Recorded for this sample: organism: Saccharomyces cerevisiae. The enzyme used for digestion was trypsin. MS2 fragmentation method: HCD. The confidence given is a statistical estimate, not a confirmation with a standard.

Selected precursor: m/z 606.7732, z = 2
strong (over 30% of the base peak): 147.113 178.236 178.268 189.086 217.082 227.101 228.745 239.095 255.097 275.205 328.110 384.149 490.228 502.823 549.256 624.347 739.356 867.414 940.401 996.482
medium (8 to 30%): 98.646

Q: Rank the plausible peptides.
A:
* DTEQDSFDKK (prob. 99%)

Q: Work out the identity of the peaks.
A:
147.113  y1
189.086  a2
217.082  b2
275.205  y2
328.110  b3-H2O
490.228  y8-NH3 2+
549.256  y9 2+
624.347  y5
739.356  y6
867.414  y7
996.482  y8

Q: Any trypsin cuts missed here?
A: It contains 1, located after K9.